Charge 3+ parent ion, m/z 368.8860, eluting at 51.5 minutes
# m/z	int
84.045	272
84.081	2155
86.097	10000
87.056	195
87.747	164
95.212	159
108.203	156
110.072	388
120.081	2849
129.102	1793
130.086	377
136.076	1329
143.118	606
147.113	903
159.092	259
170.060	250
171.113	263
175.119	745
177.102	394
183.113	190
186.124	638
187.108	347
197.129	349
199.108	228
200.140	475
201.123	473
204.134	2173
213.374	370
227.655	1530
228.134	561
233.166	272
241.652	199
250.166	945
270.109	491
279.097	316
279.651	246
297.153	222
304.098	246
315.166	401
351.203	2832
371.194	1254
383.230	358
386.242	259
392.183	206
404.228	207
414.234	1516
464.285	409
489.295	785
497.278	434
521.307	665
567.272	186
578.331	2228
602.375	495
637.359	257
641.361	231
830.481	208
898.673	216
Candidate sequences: {"AKDVLGGLFGK": 0.99}
Theoretical neutral mass: 1103.6339 Da
Precursor mass error: +2.1 ppm
Intensity explained: 69%
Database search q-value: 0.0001
Measured neutral mass: 1103.636 Da
Matched peaks: 84.081 (immonium K-NH3), 86.097 (immonium L/I), 120.081 (immonium F), 129.102 (y1-H2O), 130.086 (y1-NH3), 143.118 (int(LG-CO)), 147.113 (y1), 171.113 (int(LG)), 183.113 (b2-NH3), 186.124 (y2-H2O), 187.108 (y2-NH3), 199.108 (b4-NH3²⁺), 200.140 (b2), 204.134 (y2), 228.134 (int(LGG)), 297.153 (b3-H2O), 315.166 (b3), 351.203 (y3), 386.242 (a4), 414.234 (b4), 464.285 (y4), 521.307 (y5), 578.331 (y6), 641.361 (b7)

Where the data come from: This sample is of Maribacter sp. MAR_2009_72 origin. Conditions of this sample: strain: MAR_2009_72 (DSM 29384); material: cells; medium: HaHa_100V with 0.3 g/L casamino acids; treatment: galactose; dose: 2 g/L; time: harvest at OD600 0.25. Cleavage enzyme: trypsin. Run on Q Exactive HF, fragmented with HCD.